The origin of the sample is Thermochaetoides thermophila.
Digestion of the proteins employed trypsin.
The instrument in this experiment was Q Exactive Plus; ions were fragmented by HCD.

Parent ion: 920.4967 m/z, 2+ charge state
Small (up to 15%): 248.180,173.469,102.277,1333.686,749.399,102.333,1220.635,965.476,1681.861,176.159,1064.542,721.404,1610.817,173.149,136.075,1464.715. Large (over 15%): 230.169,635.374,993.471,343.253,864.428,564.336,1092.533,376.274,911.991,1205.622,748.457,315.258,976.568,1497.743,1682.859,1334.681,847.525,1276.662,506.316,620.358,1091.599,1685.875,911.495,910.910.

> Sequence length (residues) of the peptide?
Number of residues: 12.

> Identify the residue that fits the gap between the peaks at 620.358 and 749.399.
The gap amounts to 129.041; the matching residue is glutamate (E) at residue mass 129.043.

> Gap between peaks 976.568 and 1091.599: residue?
The observed gap, 115.031, agrees with the residue mass of aspartate (D), 115.027.

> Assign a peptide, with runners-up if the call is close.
{"(+229.16)-IYNEDEVIAGMK(+229.16)": "99%"}

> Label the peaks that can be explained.
230.169 cleaved tag; 635.374 y4; 993.471 b6; 343.253 b1; 864.428 b5; 564.336 y3; 1092.533 b7; 376.274 y1; 911.991 parent-NH3++; 1205.622 b8; 748.457 y5; 315.258 a1; 976.568 y7; 1497.743 y11; 1334.681 y10; 847.525 y6; 1276.662 b9; 506.316 b2; 620.358 b3; 1091.599 y8; 911.495 parent-H2O++; 1333.686 b10; 749.399 b4; 1220.635 y9; 965.476 a6; 1064.542 a7; 721.404 a4; 136.075 Y immonium; 1464.715 b11